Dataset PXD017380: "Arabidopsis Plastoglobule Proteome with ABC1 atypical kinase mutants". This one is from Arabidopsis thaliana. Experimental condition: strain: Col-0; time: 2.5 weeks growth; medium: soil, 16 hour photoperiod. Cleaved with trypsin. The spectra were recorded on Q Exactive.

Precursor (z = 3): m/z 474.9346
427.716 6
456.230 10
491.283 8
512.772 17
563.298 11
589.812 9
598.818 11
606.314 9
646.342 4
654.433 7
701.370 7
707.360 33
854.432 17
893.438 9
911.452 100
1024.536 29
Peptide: ILATLGFTDEKSK
P(correct): 0.99
PTMs: none | Chemical formula: C64H107N15O21 | Calculated monoisotopic mass: 1421.7766 Da | Error: +3.8 ppm | Share of listed intensity explained: 94% | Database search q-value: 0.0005 | Neutral mass: 1421.782 Da | Residues whose order the peaks leave open: E10-K13
Fragment matches:
ion	m/z
y4	491.283
y5 +D	606.314
y6 +T	707.360
y7 +F	854.432
y7++	427.716
y8 +G	911.452
y8++	456.230
y9 +L	1024.536
y9++	512.772
y10++ +T	563.298
y11++ +A	598.818
y8-H2O	893.438
y11-H2O++	589.812